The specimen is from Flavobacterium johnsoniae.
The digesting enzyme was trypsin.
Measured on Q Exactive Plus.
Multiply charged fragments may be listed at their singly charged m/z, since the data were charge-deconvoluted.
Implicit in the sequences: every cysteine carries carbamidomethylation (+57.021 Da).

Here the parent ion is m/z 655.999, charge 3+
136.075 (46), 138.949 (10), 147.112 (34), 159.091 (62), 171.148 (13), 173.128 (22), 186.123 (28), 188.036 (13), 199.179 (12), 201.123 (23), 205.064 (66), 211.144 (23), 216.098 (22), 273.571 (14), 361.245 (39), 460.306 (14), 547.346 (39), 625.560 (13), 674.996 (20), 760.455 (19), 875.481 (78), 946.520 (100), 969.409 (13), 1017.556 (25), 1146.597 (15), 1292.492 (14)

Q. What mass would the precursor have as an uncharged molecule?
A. It comes to 1964.975 Da, via (m/z − 1.00728) × 3.

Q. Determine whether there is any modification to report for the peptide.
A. Yes, it carries oxidation on M2.

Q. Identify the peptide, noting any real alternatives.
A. GM(ox)ISLSTNEAADNVSVTLK
Confidence: near certain, 99%

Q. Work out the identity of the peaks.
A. y9 at 946.520 | y8 at 875.481 | b2 at 205.064 | y3 at 361.245 | y5 at 547.346 | y1 at 147.112 | y10 at 1017.556 | internal IS at 201.123 | internal IS-CO at 173.128 | internal TN at 216.098 | y7 at 760.455 | y11 at 1146.597

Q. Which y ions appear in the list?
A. y1, y3, y5, y7, y8, y9, y10 and y11.

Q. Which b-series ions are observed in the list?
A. b2.

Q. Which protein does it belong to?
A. Iron complex outermembrane recepter protein (SAMN05444388_11291, A0A1M5TY00), residues 31 to 49.